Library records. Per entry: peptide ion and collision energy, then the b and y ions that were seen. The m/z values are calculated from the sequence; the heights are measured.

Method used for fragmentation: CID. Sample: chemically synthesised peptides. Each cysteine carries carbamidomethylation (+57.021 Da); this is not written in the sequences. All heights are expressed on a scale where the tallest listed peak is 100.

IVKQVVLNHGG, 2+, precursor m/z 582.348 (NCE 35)
• (213.160,6) <b2>
• (249.127,2) <y5^2+>
• (270.120,7) <y3>
• (284.694,1) <b5^2+>
• (298.661,1) <y6^2+>
• (341.255,5) <b3>
• (384.163,19) <y4>
• (390.771,3) <b7^2+>
• (412.225,1) <y8^2+>
• (447.792,2) <b8^2+>
• (469.313,22) <b4>
• (476.272,100) <y9^2+>
• (497.247,39) <y5>
• (516.322,36) <b9^2+>
• (525.806,27) <y10^2+>
• (544.832,12) <b10^2+>
• (568.382,23) <b5>
• (596.315,31) <y6>
• (667.450,21) <b6>
• (695.383,33) <y7>
• (780.534,20) <b7>
• (823.442,44) <y8>
• (894.577,7) <b8>
• (951.537,22) <y9>

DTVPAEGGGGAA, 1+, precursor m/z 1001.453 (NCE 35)
• (389.178,1) <y6>
• (518.221,3) <y7>
• (613.283,3) <b6>
• (686.310,100) <y9>
• (727.326,2) <b8>
• (784.347,4) <b9>
• (785.379,7) <y10>
• (841.369,7) <b10>
• (912.406,38) <b11>

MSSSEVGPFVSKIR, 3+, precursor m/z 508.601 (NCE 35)
• (219.080,9) <b2>
• (288.203,2) <y2>
• (375.237,2) <y6^2+>
• (416.298,1) <y3>
• (423.763,13) <y7^2+>
• (452.274,25) <y8^2+>
• (501.808,15) <y9^2+>
• (522.186,2) <b5>
• (566.330,7) <y10^2+>
• (602.398,1) <y5>
• (609.846,18) <y11^2+>
• (621.255,4) <b6>
• (653.362,98) <y12^2+>
• (696.878,100) <y13^2+>

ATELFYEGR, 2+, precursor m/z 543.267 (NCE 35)
• (173.092,6) <b2>
• (232.140,11) <y2>
• (302.135,17) <b3>
• (336.161,2) <y5^2+>
• (361.183,22) <y3>
• (415.219,36) <b4>
• (457.224,19) <y7^2+>
• (507.748,6) <y8^2+>
• (524.246,88) <y4>
• (562.287,33) <b5>
• (671.315,100) <y5>
• (725.350,12) <b6>
• (784.399,38) <y6>
• (854.393,9) <b7>
• (911.415,2) <b8>
• (913.441,29) <y7>

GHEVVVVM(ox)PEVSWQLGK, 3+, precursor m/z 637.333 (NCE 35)
• (204.134,2) <y2>
• (317.218,4) <y3>
• (360.706,4) <b7^2+>
• (423.199,1) <b4>
• (434.223,39) <b8^2+>
• (445.277,3) <y4>
• (473.753,1) <y8^2+>
• (522.267,100) <b5>
• (547.271,7) <b10^2+>
• (595.797,17) <y10^2+>
• (596.805,23) <b11^2+>
• (621.336,13) <b6>
• (645.332,5) <y11^2+>
• (694.866,3) <y12^2+>
• (718.388,16) <y6>
• (720.404,19) <b7>
• (733.361,2) <b13^2+>
• (797.390,6) <b14^2+>
• (817.457,12) <y7>
• (853.932,14) <b15^2+>
• (867.439,37) <b8>
• (882.443,6) <b16^2+>
• (946.499,1) <y8>
• (1043.552,53) <y9>
• (1093.535,1) <b10>

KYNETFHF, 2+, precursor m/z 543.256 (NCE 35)
• (292.166,5) <b2>
• (303.145,25) <y2>
• (406.208,4) <b3>
• (450.214,7) <y3>
• (460.717,100) <b7^2+>
• (479.209,7) <y7^2+>
• (551.261,9) <y4>
• (636.299,5) <b5>
• (680.304,9) <y5>
• (783.367,58) <b6>
• (794.347,29) <y6>
• (920.426,13) <b7>
• (957.410,62) <y7>

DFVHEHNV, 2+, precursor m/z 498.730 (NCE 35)
• (232.129,7) <y2>
• (263.103,21) <b2>
• (318.148,10) <y5^2+>
• (362.171,4) <b3>
• (367.683,20) <y6^2+>
• (369.188,9) <y3>
• (383.169,8) <b6^2+>
• (440.191,100) <b7^2+>
• (441.217,31) <y7^2+>
• (628.273,4) <b5>
• (635.290,31) <y5>
• (734.358,12) <y6>
• (765.331,20) <b6>
• (879.374,2) <b7>
• (881.426,1) <y7>

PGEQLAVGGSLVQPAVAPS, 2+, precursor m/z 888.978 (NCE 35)
• (274.140,16) <y3>
• (284.124,2) <b3>
• (412.183,2) <b4>
• (525.267,5) <b5>
• (541.298,34) <y6>
• (596.304,11) <b6>
• (669.357,47) <y7>
• (695.372,49) <b7>
• (752.394,28) <b8>
• (768.425,6) <y8>
• (809.415,11) <b9>
• (896.447,2) <b10>
• (968.541,3) <y10>
• (1009.531,6) <b11>
• (1025.563,5) <y11>
• (1082.584,44) <y12>
• (1108.600,68) <b12>
• (1181.652,10) <y13>
• (1236.658,67) <b13>
• (1252.690,4) <y14>
• (1365.774,2) <y15>
• (1404.748,5) <b15>
• (1503.817,100) <b16>
• (1574.854,68) <b17>

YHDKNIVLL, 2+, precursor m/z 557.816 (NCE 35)
• (245.186,18) <y2>
• (272.629,1) <b4^2+>
• (301.130,17) <b2>
• (344.254,1) <y3>
• (386.193,5) <b6^2+>
• (416.156,3) <b3>
• (435.727,20) <b7^2+>
• (476.285,11) <y8^2+>
• (492.269,100) <b8^2+>
• (544.251,1) <b4>
• (658.294,2) <b5>
• (699.476,3) <y6>
• (771.378,12) <b6>
• (814.503,17) <y7>
• (870.447,44) <b7>
• (983.531,3) <b8>

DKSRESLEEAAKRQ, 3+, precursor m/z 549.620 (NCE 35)
• (244.129,5) <b2>
• (251.658,5) <y4^2+>
• (287.177,24) <y5^2+>
• (303.178,11) <y2>
• (351.698,30) <y6^2+>
• (408.714,5) <b7^2+>
• (416.220,11) <y7^2+>
• (431.272,24) <y3>
• (473.235,19) <b8^2+>
• (487.262,5) <b4>
• (502.310,51) <y4>
• (516.278,11) <y9^2+>
• (537.757,41) <b9^2+>
• (573.347,68) <y5>
• (580.799,3) <y10^2+>
• (608.794,11) <b11^2+>
• (616.305,5) <b5>
• (658.849,5) <y11^2+>
• (672.841,5) <b12^2+>
• (702.389,100) <y6>
• (703.337,27) <b6>
• (750.892,32) <b13^2+>
• (816.421,11) <b7>
• (831.432,19) <y7>
• (945.464,22) <b8>
• (1074.506,8) <b9>

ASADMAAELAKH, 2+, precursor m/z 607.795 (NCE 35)
• (230.114,2) <b3>
• (284.172,10) <y2>
• (345.140,18) <b4>
• (355.209,15) <y3>
• (370.208,4) <y7^2+>
• (435.729,17) <y8^2+>
• (468.293,23) <y4>
• (476.181,18) <b5>
• (493.242,30) <y9^2+>
• (528.761,100) <y10^2+>
• (530.261,7) <b11^2+>
• (547.218,15) <b6>
• (572.277,48) <y11^2+>
• (597.336,27) <y5>
• (618.255,6) <b7>
• (668.373,75) <y6>
• (739.410,77) <y7>
• (747.298,13) <b8>
• (860.382,22) <b9>
• (870.450,42) <y8>
• (931.419,32) <b10>
• (985.477,19) <y9>
• (1056.514,13) <y10>
• (1059.514,36) <b11>

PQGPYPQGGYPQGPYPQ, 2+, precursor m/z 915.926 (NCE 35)
• (504.245,3) <y4>
• (543.256,16) <b5>
• (561.267,16) <y5>
• (768.367,12) <b7>
• (786.378,100) <y7>
• (825.389,3) <b8>
• (882.410,4) <b9>
• (949.441,6) <y8>
• (1006.463,3) <y9>
• (1045.474,98) <b10>
• (1063.484,9) <y10>
• (1270.585,23) <b12>
• (1288.596,22) <y12>
• (1327.607,5) <b13>
• (1587.723,28) <b15>

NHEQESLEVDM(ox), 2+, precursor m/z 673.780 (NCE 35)
• (281.080,44) <y2>
• (380.149,27) <y3>
• (381.152,6) <b3>
• (484.209,8) <b8^2+>
• (509.191,33) <y4>
• (533.744,5) <b9^2+>
• (591.257,11) <b10^2+>
• (616.759,4) <y10^2+>
• (622.275,10) <y5>
• (638.253,19) <b5>
• (709.307,10) <y6>
• (725.285,9) <b6>
• (838.350,43) <y7>
• (966.408,1) <y8>
• (967.412,78) <b8>
• (1066.480,100) <b9>
• (1181.507,32) <b10>